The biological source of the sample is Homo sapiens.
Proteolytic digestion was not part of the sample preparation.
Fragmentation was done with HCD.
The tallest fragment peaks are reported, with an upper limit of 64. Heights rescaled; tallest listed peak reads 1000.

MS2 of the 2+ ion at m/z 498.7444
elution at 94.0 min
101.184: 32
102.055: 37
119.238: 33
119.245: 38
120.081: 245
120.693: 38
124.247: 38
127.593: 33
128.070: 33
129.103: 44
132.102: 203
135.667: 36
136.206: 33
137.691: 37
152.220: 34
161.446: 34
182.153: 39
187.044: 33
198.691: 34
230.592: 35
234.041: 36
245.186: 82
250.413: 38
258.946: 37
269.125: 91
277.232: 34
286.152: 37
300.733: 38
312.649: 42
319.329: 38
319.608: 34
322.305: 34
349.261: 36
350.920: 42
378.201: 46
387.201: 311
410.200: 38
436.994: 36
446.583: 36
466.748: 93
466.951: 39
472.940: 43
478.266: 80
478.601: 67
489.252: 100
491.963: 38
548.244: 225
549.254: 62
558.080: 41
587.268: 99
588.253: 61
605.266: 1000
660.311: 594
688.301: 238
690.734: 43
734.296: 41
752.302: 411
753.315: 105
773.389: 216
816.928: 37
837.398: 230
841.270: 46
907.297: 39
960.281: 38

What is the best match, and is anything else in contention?
#1 ERFDGM[+15.9949]LL [very strong]

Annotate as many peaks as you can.
605.266: b5+
752.302: b6+
120.081: immonium F
688.301: b6-CH4SO+
548.244: b4+
132.102: y1+
466.748: prec-CH4SO++
269.125: b2-NH3+
245.186: y2+
734.296: b6-H2O+
102.055: a1+
286.152: b2+

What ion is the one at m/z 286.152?
m/z 286.152 is identified as b2+, representing the first 2 residues (ER), charge 1+.

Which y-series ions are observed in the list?
y1 and y2.